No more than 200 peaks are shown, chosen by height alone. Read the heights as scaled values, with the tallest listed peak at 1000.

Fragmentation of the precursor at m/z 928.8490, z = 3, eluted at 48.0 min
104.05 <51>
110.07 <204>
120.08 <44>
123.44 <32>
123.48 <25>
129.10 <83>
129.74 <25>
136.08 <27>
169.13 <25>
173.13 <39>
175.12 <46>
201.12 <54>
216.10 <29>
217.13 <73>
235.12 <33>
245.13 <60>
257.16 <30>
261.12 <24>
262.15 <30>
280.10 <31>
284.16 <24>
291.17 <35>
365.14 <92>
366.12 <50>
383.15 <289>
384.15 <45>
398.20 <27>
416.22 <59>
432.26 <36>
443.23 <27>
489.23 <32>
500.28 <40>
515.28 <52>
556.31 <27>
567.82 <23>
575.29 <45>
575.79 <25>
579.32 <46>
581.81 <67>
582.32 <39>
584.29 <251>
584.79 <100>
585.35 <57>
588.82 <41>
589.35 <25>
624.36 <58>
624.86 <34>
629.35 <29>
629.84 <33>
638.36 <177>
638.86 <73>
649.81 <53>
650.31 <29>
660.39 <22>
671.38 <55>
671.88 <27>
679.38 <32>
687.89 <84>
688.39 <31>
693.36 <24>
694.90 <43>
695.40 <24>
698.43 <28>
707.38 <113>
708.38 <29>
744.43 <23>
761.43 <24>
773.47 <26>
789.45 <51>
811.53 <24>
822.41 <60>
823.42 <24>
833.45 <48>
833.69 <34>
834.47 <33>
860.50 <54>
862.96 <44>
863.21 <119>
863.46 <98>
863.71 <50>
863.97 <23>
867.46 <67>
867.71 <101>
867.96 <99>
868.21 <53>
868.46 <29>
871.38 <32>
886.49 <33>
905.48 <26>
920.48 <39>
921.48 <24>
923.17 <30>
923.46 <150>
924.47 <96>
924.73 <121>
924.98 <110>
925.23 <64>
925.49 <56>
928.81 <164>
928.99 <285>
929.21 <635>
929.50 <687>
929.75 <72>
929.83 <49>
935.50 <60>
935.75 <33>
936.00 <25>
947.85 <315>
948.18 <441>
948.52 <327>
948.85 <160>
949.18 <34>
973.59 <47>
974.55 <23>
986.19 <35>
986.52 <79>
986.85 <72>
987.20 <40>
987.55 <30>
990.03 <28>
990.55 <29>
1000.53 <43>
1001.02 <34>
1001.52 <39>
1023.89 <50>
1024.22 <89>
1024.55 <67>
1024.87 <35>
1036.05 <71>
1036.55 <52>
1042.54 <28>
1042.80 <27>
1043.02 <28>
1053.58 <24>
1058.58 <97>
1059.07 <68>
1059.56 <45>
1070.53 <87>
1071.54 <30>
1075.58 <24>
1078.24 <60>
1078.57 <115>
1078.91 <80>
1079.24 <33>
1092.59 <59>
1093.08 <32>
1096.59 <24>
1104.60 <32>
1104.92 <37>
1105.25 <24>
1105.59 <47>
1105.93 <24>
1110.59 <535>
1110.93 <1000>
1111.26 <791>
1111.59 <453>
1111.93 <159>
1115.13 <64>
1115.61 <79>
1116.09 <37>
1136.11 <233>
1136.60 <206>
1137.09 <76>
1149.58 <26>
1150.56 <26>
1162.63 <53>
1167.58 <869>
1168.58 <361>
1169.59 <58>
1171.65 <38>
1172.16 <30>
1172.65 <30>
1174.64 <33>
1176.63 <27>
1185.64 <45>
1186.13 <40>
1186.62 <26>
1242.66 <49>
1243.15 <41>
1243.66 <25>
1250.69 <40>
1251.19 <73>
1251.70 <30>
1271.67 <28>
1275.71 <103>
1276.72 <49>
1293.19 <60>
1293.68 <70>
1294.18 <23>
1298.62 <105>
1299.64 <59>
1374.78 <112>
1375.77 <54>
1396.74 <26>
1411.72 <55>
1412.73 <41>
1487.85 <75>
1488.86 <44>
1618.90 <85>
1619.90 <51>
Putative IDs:
#1 AGGVSAIIHEIARIPGALHLDAMTVSGK (90%)
Modifications: none; Calculated mass: 2783.5116 Da; Mass error: +4.9 ppm; Bond coverage: 12 of 27; From protein: Dihydroxy-acid dehydratase (ilvD, B2UR52); Location: 319-346; Taxon: Akkermansia muciniphila; Order not fixed by the main ion series: A1-V4, S5-A6, I11-A12, P15-G16, A17-D21, A22-V25, S26-K28
What each peak is: immonium M (104.05), immonium H (110.07), y1-H2O (129.10), y3 (291.17), b6 (443.23), b7 (556.31), b13-H2O++ (629.35), b13-NH3++ (629.84), b13++ (638.36), b13++ iso1 (638.86), y7 (693.36), b14++ (694.90), b14++ iso1 (695.40), y16++ (833.45), precursor-NH3+++ (923.17), b10 (935.50), y19++ (990.03), y20++ (1058.58), y20++ iso1 (1059.07), y21++ (1115.13), y22-H2O++ (1162.63), y22++ (1171.65), y22++ iso1 (1172.16), y22++ iso2 (1172.65), y12 (1242.66), y12 iso1 (1243.66), y24++ (1250.69), y24++ iso1 (1251.19), y24++ iso2 (1251.70), b13 (1275.71), b13 iso1 (1276.72), y14 (1396.74)
Probable co-eluting peptide: VTTNVSLAGRYLVLMPFTDQFGISR, 3+, precursor 929.16. Ions: y1 (175.12), b2 (201.12), y2 (262.15), b4 (416.22), y4 (432.26), b5 (515.28), y5 (579.32), y6 (707.38), y7 (822.41), y9 (1070.53), y10 (1167.58), y11 (1298.62), b13 (1374.78), b14 (1487.85)

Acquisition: The sample was prepared from Akkermansia muciniphila ATCC BAA-835. Recorded for this sample: strain: MucT (ATCC BAA-835); material: cells; medium: basal medium; treatment: vehicle control; time: 21 h. Proteins were subjected to digestion with trypsin. Instrument: Orbitrap Exploris 480 (fragmentation by HCD).